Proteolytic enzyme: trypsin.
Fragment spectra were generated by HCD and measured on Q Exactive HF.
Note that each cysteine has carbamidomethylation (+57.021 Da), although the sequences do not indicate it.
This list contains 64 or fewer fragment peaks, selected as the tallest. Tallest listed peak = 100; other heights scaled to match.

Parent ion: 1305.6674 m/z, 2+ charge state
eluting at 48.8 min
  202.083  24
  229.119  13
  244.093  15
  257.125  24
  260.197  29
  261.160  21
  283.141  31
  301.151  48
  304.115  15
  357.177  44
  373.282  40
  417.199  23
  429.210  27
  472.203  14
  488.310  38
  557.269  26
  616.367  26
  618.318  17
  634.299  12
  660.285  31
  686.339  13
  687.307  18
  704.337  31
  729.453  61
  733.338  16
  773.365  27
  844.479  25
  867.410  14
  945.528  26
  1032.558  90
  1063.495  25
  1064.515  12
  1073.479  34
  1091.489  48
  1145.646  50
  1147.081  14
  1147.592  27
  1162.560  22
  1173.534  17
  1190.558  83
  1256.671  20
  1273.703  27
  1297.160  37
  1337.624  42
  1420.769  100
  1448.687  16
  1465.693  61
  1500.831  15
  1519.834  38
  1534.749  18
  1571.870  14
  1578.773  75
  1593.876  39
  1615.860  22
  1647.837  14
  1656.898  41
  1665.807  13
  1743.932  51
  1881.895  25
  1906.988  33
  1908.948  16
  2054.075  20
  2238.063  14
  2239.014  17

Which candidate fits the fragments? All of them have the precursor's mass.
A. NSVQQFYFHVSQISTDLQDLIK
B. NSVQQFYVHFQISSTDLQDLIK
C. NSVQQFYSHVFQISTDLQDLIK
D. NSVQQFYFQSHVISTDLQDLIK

Answer: C
Matched b and y ions by option: 26 for A, 21 for B, 30 for C and 24 for D.

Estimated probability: 99%
Labelled peaks:
mz,ion
1420.769,y_12
1032.558,y_9
1190.558,b_10
1578.773,b_13
729.453,y_6
1465.693,b_12
1743.932,y_15
1145.646,y_10
1091.489,b_9
301.151,b_3
357.177,int(DLQ)
1337.624,b_11
1656.898,y_14
373.282,y_3
488.310,y_4
1519.834,y_13
1297.160,p-NH3++
1073.479,b_9-H2O
1906.988,y_16
704.337,b_6
283.141,b_3-H2O
260.197,y_2
429.210,b_4
1273.703,y_11
1147.592,y_19-NH3++ isotope
616.367,y_5
945.528,y_8
557.269,b_5
844.479,y_7
1881.895,b_16
1063.495,a_9
257.125,int(QQ)
202.083,b_2
417.199,int(ISTD)
1162.560,a_10
2054.075,y_17
1256.671,y_11-NH3
687.307,b_6-NH3
1173.534,b_10-NH3
244.093,int(QD)
304.115,int(STD)
2238.063,b_19
472.203,int(DLQD)
867.410,b_7
1147.081,y_19-NH3++
229.119,int(DL)
1665.807,b_14